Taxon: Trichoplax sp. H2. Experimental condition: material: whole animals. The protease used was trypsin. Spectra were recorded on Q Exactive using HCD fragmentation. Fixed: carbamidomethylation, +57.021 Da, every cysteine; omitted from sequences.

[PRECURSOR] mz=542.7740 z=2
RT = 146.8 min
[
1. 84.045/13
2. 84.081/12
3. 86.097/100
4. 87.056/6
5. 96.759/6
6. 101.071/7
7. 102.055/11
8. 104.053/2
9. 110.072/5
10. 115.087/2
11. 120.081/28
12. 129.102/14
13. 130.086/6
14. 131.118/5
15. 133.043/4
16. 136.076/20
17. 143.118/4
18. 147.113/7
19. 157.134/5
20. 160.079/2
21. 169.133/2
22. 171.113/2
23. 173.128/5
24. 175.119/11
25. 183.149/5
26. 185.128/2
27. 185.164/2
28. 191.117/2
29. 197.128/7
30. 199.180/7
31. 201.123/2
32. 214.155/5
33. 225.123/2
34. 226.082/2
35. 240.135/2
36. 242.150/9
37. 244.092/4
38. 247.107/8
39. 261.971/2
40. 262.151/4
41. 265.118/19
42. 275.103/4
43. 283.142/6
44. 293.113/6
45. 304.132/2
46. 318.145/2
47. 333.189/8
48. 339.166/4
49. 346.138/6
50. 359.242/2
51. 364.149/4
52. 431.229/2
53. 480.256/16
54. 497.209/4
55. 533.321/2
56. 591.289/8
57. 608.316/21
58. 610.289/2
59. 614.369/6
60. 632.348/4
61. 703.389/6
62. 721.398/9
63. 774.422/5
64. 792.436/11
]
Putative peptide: EYALQFASR
Confidence: high, 99%
Mods: none | Elemental formula: C49H73N13O15 | Calculated monoisotopic mass: 1083.5349 Da | Mass error: -1.3 ppm | Share of listed intensity explained: 67% | Bonds covered: 7 of 8 | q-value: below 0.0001 | Neutral mass: 1083.533 Da
Peaks accounted for: Imm-L/I = 86.097, Imm-F = 120.081, y5 = 608.316, Imm-Y = 136.076, a2 = 265.118, y4 = 480.256, Imm-E-H2O = 84.045, a1 = 102.055, y7 = 792.436, y1 = 175.119, LQ internal = 242.150, y6 = 721.398, y3 = 333.189, y5-NH3 = 591.289, Imm-Q = 101.071, b2 = 293.113, y6-H2O = 703.389, b3-H2O = 346.138, AL-CO internal = 157.134, y7-H2O = 774.422, LQ-CO internal = 214.155, b2-H2O = 275.103, b3 = 364.149, y2 = 262.151, AL internal = 185.128